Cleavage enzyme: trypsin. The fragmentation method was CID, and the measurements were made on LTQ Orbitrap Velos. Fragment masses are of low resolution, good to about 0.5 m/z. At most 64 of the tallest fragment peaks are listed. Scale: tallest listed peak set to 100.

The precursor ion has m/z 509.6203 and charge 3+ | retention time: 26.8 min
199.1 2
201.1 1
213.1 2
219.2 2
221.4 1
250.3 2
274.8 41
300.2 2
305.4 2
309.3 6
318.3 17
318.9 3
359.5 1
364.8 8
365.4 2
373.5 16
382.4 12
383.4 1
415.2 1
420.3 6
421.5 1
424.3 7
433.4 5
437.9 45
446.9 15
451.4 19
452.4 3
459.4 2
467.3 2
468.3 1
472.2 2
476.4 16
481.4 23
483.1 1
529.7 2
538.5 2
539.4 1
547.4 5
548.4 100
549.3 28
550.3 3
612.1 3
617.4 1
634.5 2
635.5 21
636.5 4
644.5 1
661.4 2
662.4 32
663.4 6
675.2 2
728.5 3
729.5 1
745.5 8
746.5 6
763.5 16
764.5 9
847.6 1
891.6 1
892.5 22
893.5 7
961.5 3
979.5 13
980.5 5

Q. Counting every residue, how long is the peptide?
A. 8 residues long.

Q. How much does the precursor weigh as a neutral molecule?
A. Neutral mass: 1525.839 Da; formula: (m/z − 1.00728) × 3.

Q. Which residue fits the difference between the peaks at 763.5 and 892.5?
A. Gap: 129.0 | Match: glutamate (E) | Residue mass: 129.0

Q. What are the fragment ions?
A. 451.4: y1 +K[+304.2054], 548.4: y2 +P, 274.8: y2(2+), 635.5: y3 +S, 318.3: y3(2+), 420.3: b1 +[+304.2054]-D, 662.4: b3 +EL, 763.5: b4 +T, 382.4: b4(2+), 892.5: b5 +E, 446.9: b5(2+), 979.5: b6 +S, 424.3: y5-18(2+), 745.5: b4-18, 373.5: b4-18(2+), 437.9: b5-18(2+), 634.5: a3, 421.5: b1 13C, 452.4: y1 13C, 636.5: y3 13C, 663.4: b3 13C, 893.5: b5 13C, 980.5: b6 13C

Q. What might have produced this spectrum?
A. [+304.2054]-DELTESPK[+304.2054] [99%]

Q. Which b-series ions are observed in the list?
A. b1, b3, b4, b5 and b6.